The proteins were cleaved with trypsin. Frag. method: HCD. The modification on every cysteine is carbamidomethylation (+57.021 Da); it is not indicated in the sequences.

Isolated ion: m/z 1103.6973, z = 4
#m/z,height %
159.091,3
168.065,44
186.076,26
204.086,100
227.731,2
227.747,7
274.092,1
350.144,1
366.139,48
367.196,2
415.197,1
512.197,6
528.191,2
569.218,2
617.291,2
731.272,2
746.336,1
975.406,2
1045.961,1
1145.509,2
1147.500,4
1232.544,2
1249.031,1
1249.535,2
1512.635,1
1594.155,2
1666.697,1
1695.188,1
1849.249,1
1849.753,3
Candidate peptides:
* LDWLGNCSGLNDESYGYK, glycosylated (about 2321 Da of glycan, composition uncertain), 0.90
Neutral mass: 4410.760 Da
Peak labels: 159.091 = immonium W, 168.065 = oxonium HexNAc-2H2O, 186.076 = oxonium HexNAc-H2O, 204.086 = oxonium HexNAc, 366.139 = oxonium HexHexNAc, 367.196 = y3, 415.197 = b3, 512.197 = oxonium HexHexNAcFuc, 528.191 = oxonium Hex2HexNAc, 617.291 = y5, 746.336 = y6, 975.406 = y8, 1045.961 = Y0++, 1145.509 = y10, 1147.500 = Y1++, 1232.544 = y11, 1249.031 = Y2++, 1249.535 = Y2++ isotope